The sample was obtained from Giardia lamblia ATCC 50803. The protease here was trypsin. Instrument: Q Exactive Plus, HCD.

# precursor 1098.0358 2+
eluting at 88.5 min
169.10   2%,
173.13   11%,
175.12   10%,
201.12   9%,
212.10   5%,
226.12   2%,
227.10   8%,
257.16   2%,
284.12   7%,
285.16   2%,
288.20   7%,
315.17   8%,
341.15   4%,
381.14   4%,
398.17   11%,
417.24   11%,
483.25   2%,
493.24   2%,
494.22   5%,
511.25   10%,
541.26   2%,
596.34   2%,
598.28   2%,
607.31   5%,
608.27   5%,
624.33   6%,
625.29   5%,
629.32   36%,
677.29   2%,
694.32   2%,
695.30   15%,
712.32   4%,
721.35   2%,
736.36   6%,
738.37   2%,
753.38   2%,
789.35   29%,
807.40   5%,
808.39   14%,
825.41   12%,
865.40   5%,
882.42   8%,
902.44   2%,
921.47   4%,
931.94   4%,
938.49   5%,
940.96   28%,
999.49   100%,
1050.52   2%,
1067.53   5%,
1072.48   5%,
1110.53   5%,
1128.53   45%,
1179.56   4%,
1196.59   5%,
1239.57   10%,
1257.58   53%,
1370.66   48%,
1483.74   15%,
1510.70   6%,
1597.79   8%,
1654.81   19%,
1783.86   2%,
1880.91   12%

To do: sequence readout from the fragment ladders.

In neutral form, the 2+ precursor at m/z 1098.0358 has a mass of 2194.057 Da.

y series, reading in from the C-terminus, initial value water plus a proton (19.018):
y1 175.12: +156.10 = R
y2 288.20: +113.08 = L/I
y3 417.24: +129.04 = E
y5 629.32: +212.08 = a gap consistent with D + P
y6 789.35: +160.03 = C(+57.02)
y7 902.44: +113.09 = L/I
y8 999.49: +97.05 = P
y9 1128.53: +129.04 = E
y10 1257.58: +129.05 = E
y11 1370.66: +113.08 = L/I
y12 1483.74: +113.08 = L/I
y13 1597.79: +114.05 = N
y14 1654.81: +57.02 = G
y15 1783.86: +129.05 = E
y16 1880.91: +97.05 = P
Step from the final y ion to the whole peptide (MH+): 314.15 = a gap consistent with K + W, or Q + W

The b-ion series, read from the N-terminus, with a start of 1.007 (one proton):
b2 201.12: +200.11 = a gap consistent with L/I + S, or T + V
b3 315.17: +114.05 = N
b5 541.26: +226.09 = a gap consistent with E + P
b6 598.28: +57.02 = G
b7 712.32: +114.04 = N
b8 825.41: +113.09 = L/I
b9 938.49: +113.08 = L/I
b10 1067.53: +129.04 = E
b11 1196.59: +129.06 = E

These steps get as far as <200.11>NPEGNLLEEPLC[+57.0215]<212.08>ELR, leaving the gaps open. I and L are not distinguished.

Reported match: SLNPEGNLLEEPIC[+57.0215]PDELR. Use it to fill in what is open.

SL weighs 200.116, for the gap of 200.11.
PD weighs 212.080, for the gap of 212.08.
Calculated mass 2194.058 Da; observed 2194.057 Da.

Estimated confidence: near certain, 99%
Assignments: 173.13 = a2, 175.12 = y1, 201.12 = b2, 212.10 = int(NP), 227.10 = int(PE), 284.12 = int(PEG), 285.16 = int(GNL), 288.20 = y2, 315.17 = b3, 341.15 = int(NPE), 398.17 = int(NPEG), 417.24 = y3, 511.25 = int(PEGNL), 541.26 = b5, 598.28 = b6, 624.33 = int(PEGNLL), 629.32 = y5, 694.32 = b7-H2O, 695.30 = b7-NH3, 712.32 = b7, 789.35 = y6, 807.40 = b8-H2O, 808.39 = b8-NH3, 825.41 = b8, 902.44 = y7, 921.47 = b9-NH3, 931.94 = y16-H2O++, 938.49 = b9, 940.96 = y16++, 999.49 = y8, 1050.52 = b10-NH3, 1067.53 = b10, 1110.53 = y9-H2O, 1128.53 = y9, 1179.56 = b11-NH3, 1196.59 = b11, 1239.57 = y10-H2O, 1257.58 = y10, 1370.66 = y11, 1483.74 = y12, 1597.79 = y13, 1654.81 = y14, 1783.86 = y15, 1880.91 = y16